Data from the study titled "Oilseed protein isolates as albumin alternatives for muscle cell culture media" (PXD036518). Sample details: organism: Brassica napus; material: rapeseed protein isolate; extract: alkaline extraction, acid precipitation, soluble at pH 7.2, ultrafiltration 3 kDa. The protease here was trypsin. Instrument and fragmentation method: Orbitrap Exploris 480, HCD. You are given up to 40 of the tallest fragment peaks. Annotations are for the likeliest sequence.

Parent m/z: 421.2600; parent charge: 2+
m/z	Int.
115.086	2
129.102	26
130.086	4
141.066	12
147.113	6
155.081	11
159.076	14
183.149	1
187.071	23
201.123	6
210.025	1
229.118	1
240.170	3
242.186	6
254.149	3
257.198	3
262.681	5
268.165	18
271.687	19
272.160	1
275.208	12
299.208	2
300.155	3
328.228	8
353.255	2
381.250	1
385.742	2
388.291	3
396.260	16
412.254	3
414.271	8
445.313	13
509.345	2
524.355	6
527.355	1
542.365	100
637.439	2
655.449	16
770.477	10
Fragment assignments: y5 (542.365) | y1-H2O (129.102) | b2 (187.071) | y5++ (271.687) | LPG internal (268.165) | y6 (655.449) | PGLK internal (396.260) | a2 (159.076) | y4 (445.313) | y2 (275.208) | PG internal (155.081) | y7 (770.477) | y6++ (328.228) | LK internal (242.186) | DL-CO internal (201.123) | y1 (147.113) | y1-NH3 (130.086) | b3 (300.155) | y3 (388.291) | precursor-H2O++ (412.254) | y2-H2O (257.198) | GLK internal (299.208) | y7++ (385.742) | a3 (272.160) | LPGL internal (381.250) | DL internal (229.118)
Shortlist: {"ADLPGLKK": "leaning, 80%", "ADIPGLKK": "doubtful, 20%"}
Measured neutral mass: 840.505 Da